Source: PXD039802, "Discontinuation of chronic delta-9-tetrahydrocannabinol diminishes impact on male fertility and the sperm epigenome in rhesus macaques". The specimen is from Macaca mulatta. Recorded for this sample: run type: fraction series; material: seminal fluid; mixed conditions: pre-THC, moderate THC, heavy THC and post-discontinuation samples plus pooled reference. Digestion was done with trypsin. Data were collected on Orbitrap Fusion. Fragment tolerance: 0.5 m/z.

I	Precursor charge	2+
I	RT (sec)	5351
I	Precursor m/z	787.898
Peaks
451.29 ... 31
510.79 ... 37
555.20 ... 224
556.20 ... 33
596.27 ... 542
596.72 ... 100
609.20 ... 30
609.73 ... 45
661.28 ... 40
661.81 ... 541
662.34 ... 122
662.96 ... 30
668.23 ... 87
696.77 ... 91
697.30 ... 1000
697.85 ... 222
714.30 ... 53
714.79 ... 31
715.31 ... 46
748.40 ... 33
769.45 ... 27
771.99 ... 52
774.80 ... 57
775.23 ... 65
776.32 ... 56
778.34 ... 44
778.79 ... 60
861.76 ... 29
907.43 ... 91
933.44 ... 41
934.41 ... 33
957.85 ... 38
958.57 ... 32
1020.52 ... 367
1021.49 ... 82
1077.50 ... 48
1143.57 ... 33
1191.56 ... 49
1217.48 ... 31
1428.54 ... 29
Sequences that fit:
1. (+304.21)-VNEM(+15.99)IIGGGMAY (confidence 85%)
PTMs: a TMTpro tag on the N-terminus and oxidation on M4
Calculated mass: 1573.7805 Da
Bonds covered: 4 of 11
Peptide ends: one end was not made by the enzyme
Residues the ladder does not order: V1-I5, M10-Y12
Ion assignments: 555.20 y6, 668.23 y7, 907.43 b5, 1020.52 b6, 1077.50 b7, 1191.56 b9, 778.79 parent-H2O++, 556.20 y6 13C, 1021.49 b6 13C